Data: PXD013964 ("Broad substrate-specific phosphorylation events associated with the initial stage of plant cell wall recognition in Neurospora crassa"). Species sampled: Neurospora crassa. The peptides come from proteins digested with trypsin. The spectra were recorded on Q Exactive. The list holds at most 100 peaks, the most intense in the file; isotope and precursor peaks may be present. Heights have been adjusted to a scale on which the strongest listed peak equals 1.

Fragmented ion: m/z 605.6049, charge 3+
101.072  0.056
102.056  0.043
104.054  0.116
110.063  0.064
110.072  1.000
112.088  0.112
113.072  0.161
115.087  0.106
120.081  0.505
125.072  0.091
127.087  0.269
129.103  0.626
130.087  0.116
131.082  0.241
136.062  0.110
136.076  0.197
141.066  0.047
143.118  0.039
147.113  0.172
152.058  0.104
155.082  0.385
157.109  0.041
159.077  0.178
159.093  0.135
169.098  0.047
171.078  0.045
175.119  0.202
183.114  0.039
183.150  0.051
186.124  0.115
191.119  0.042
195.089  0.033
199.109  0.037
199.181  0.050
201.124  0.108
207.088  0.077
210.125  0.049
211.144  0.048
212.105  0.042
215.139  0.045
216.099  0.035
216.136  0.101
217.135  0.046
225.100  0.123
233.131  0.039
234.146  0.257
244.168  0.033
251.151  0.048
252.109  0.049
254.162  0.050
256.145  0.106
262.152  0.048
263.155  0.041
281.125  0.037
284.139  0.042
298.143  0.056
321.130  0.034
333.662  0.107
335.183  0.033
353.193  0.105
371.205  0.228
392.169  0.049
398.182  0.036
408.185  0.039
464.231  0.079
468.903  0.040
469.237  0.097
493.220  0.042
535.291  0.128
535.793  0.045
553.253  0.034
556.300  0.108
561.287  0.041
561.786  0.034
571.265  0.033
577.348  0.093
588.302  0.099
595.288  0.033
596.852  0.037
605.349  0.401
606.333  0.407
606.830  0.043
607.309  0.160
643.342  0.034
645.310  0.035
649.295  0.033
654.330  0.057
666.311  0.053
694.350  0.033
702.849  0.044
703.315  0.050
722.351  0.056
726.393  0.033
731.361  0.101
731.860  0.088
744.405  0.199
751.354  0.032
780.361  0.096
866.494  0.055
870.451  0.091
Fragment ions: imm. H at 110.072, y1-H2O at 129.103, y1-NH3 at 130.087, a2 at 131.082, imm. Y at 136.076, b2-H2O at 141.066, y1 at 147.113, b2 at 159.077, imm. W at 159.093, y2-H2O at 216.136, y2 at 234.146, internal GGH at 252.109, y3-H2O at 353.193, y3 at 371.205, internal GPWG at 398.182, y9^2+ at 553.253, y11-H3PO4^2+ at 561.287, y11-H3PO4^2+ 13C at 561.786, y13-H3PO4^2+ at 702.849, y12^2+ at 703.315, y6-H2O at 726.393, y14-H3PO4^2+ at 731.361, y14-H3PO4^2+ 13C at 731.860, y6 at 744.405, y8-H3PO4 at 870.451
Top candidate: GTPGPWGGHGS[+79.9663]PYLHSK
Probability correct: 99%
Other contenders: n/a
Modifications: phosphorylation on S11; Chemical formula: C79H112N23O25P; Calculated monoisotopic mass: 1813.7937 Da; Error: -0.5 ppm; Backbone bonds with an ion: 7 of 16; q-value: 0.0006; Protein match: Nonsense-mediated mRNA decay factor (NCU00415, Q7RYP7); Location: 774-790; Organism: Neurospora crassa; Neutral mass: 1813.793 Da; Order not shown by the fragments: G1-T2, P3-P5, W6-G8, H9-S11, P12-L14